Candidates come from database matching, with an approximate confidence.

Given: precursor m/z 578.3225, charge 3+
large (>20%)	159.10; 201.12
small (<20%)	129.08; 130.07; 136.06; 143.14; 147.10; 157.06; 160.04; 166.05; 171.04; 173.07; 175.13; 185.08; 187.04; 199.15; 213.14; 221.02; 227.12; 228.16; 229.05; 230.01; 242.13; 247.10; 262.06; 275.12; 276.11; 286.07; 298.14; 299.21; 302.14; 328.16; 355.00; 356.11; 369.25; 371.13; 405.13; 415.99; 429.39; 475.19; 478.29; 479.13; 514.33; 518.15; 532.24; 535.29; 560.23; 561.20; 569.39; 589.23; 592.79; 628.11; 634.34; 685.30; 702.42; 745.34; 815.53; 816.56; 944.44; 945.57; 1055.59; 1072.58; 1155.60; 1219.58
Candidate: SVDLVM(ox)QELINTVKK
ID confidence: very strong
Molecular formula: C75H133N19O25S
Calculated monoisotopic mass: 1731.9441 Da
Error: +0.9 ppm
Explained intensity: 43%
Bonds covered: 11 of 14
From protein: Dynamin-3 (Dnm3, Q08877)
Species: Rattus norvegicus
Order not fixed by the main ion series: S1-V2, L4-V5, T12-V13
Matched peaks:
147.10: y1
275.12: y2
475.19: y4
589.23: y5
702.42: y6
815.53: y7
944.44: y8
1072.58: y9
1219.58: y10
187.04: b2
302.14: b3
514.33: b5
129.08: y1-H2O
356.11: y3-H2O
1055.59: y9-NH3
159.10: a2
816.56: y7 M+1
945.57: y8 M+1

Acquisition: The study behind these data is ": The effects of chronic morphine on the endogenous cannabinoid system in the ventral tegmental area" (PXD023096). Source organism: Rattus norvegicus. Sample details: strain: Sprague Dawley; material: ventral tegmental area tissue; extract: RIPA lysate, SDS-PAGE in-gel trypsin digest. The peptides were measured on Orbitrap Fusion Lumos. Fragments were measured at unit resolution, so match them within 0.5 m/z.